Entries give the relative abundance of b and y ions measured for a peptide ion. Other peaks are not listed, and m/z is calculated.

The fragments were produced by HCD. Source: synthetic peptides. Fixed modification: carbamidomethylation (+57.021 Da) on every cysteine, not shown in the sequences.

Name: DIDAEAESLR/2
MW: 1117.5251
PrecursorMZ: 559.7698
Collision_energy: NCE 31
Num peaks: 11
175.119 20 y1
229.118 30 b2
288.203 3 y2
344.145 25 b3
375.235 12 y3
415.182 6 b4
504.278 14 y4
575.315 39 y5
704.357 36 y6
775.394 36 y7
890.421 100 y8

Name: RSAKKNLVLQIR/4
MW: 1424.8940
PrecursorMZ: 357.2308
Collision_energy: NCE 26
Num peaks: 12
158.092 10 b3^2+
175.119 33 y1
265.176 14 y4^2+
288.203 71 y2
299.859 19 b8^3+
315.178 5 b3
343.209 10 b6^2+
399.751 62 b7^2+
416.262 100 y3
449.285 90 b8^2+
505.827 19 b9^2+
529.346 81 y4

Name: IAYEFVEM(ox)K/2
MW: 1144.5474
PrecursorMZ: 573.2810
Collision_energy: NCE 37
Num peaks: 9
147.113 70 y1
185.128 100 b2
294.148 85 y2
423.191 50 y3
522.259 40 y4
669.328 80 y5
798.370 32 y6
961.434 32 y7
1032.471 20 y8

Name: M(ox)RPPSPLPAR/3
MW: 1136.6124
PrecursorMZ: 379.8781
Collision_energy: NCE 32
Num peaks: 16
152.576 1 b2^2+
172.108 6 y3^2+
175.119 31 y1
201.102 3 b3^2+
246.156 5 y2
249.628 2 b4^2+
277.176 3 y5^2+
293.144 4 b5^2+
304.144 11 b2
341.671 6 b6^2+
343.209 100 y3
401.197 11 b3
456.293 10 y4
553.346 35 y5
585.281 32 b5
640.378 3 y6

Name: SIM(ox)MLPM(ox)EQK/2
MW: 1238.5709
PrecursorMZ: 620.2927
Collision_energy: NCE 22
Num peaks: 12
147.113 7 y1
201.123 12 b2
348.159 29 b3
479.199 18 b4
520.235 100 y8^2+
576.777 2 y9^2+
592.283 24 b5
648.302 94 y5
761.386 23 y6
892.427 35 y7
1039.462 27 y8
1093.473 3 b9

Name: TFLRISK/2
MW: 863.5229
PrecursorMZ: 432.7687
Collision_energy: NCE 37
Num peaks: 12
147.113 14 y1
234.145 13 y2
249.123 13 b2
259.658 3 b4^2+
347.229 5 y3
382.245 9 y6^2+
503.330 17 y4
518.309 21 b4
616.414 100 y5
631.393 3 b5
718.425 4 b6
763.482 34 y6